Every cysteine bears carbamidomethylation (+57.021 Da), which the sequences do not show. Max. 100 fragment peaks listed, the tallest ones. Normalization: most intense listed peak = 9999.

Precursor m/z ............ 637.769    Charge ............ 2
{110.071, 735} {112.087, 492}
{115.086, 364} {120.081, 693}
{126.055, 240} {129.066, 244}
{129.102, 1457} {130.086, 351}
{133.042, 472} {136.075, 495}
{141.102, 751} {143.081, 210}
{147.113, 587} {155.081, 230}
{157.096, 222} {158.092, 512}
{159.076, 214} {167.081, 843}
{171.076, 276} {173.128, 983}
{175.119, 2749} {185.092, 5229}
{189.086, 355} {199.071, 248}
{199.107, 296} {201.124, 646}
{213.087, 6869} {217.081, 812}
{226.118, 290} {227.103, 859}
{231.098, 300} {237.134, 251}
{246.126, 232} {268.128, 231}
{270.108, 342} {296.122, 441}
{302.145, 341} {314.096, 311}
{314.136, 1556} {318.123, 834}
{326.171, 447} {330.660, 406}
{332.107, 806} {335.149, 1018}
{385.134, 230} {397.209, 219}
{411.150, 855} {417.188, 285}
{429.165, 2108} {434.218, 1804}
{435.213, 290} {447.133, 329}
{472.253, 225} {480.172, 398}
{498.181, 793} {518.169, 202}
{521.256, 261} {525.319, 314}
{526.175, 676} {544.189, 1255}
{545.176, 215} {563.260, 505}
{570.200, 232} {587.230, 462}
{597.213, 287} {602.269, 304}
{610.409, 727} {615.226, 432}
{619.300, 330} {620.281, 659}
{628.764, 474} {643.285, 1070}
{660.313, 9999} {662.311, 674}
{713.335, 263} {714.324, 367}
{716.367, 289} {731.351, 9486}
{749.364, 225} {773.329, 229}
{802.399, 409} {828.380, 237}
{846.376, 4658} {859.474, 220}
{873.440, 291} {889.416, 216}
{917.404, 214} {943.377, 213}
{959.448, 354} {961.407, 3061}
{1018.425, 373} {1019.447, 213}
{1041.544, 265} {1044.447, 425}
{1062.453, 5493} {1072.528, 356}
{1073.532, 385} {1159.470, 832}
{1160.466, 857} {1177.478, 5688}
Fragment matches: 112.087 -> R-NH3 immonium, 133.042 -> C(cam) immonium, 158.092 -> y1-NH3, 175.119 -> y1, 185.092 -> a2, 189.086 -> internal DT-CO, 199.071 -> internal DT-H2O, 199.107 -> internal PE-CO, 213.087 -> b2, 217.081 -> internal DT, 227.103 -> internal PE, 296.122 -> b3-H2O, 314.096 -> internal DTD-H2O, 314.136 -> b3, 318.123 -> y2-NH3, 326.171 -> internal PEV, 330.660 -> y5 2+, 332.107 -> internal DTD, 335.149 -> y2, 397.209 -> internal APEV, 411.150 -> b4-H2O, 417.188 -> y3-NH3, 429.165 -> b4, 434.218 -> y3, 447.133 -> internal DTDD, 526.175 -> b5-H2O, 544.189 -> b5, 563.260 -> y4, 587.230 -> a6, 597.213 -> b6-H2O, 615.226 -> b6, 628.764 -> precursor-H2O 2+, 643.285 -> y5-NH3, 660.313 -> y5, 713.335 -> y6-H2O, 714.324 -> y6-NH3, 731.351 -> y6, 846.376 -> y7, 961.407 -> y8, 1044.447 -> y9-H2O, 1062.453 -> y9, 1159.470 -> y10-H2O, 1160.466 -> y10-H2O isotope, 1177.478 -> y10
Best match: PDTDDAPEVCR
How sure: 99%
Intensity explained: 78%
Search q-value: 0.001
Source protein: Dual E2 ubiquitin-conjugating enzyme/E3 ubiquitin-protein ligase BIRC6 (BIRC6, Q9NR09)
Protein positions: 4819-4829
Neutral mass: 1273.523 Da
Residues whose order the peaks leave open: none

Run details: The sample material stems from Homo sapiens. Sample details: strain: U2OS; material: cells; genotype: TMEM55B wild type-GFP expression (adenovirus); extract: GFP pull-down, gel band, chymotrypsin digest. Spectra were recorded on Orbitrap Fusion Lumos using HCD fragmentation.